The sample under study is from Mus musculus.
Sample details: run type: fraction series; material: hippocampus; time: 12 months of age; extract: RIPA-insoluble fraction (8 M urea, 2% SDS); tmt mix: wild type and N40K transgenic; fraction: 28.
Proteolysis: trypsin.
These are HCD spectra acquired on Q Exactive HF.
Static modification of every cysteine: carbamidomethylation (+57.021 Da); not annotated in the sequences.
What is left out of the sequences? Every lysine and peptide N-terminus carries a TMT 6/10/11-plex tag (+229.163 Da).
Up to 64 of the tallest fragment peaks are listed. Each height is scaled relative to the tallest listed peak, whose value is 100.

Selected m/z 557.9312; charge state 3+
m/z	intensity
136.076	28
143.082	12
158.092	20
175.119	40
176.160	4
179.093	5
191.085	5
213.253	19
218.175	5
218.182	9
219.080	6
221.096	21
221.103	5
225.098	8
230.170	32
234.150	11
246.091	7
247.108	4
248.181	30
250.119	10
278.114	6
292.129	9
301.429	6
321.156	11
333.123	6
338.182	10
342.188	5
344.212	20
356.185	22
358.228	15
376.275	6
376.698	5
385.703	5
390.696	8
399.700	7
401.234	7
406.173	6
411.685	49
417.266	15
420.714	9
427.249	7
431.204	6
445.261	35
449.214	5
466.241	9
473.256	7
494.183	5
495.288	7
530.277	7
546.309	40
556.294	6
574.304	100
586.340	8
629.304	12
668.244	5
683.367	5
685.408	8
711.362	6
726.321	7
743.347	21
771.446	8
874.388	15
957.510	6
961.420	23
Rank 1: NTEHSMNYQYR
Match probability: 99%
Modified residues: only the fixed ones
Chemical formula: C68[13C]4H107N20[15N]O23S
Theoretical neutral mass: 1670.7674 Da
Mass error: +2.6 ppm
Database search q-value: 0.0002
Source protein: Interleukin enhancer-binding factor 3 (Ilf3, Q9Z1X4)
Residues: 888-898
Taxon: Mus musculus
Observed mass: 1670.772 Da
Interpreted peaks:
136.08 → immonium Y
158.09 → y1-17
175.12 → y1
191.09 → int. SM-28
219.08 → int. SM
225.10 → int. HS
230.17 → tag ion
246.09 → int. MN
250.12 → int. NY-28
278.11 → int. NY
292.13 → int. YQ
321.16 → y2-17
333.12 → int. SMN
338.18 → y2
344.21 → b1
356.19 → b4^2
390.70 → b5-18^2
399.70 → b5^2
406.17 → int. NYQ
417.27 → a2
427.25 → b2-18
445.26 → b2
449.21 → y3-17
466.24 → y3
546.31 → a3
556.29 → b3-18
574.30 → b3
629.30 → y4
683.37 → a4
711.36 → b4
726.32 → y5-17
743.35 → y5
874.39 → y6
961.42 → y7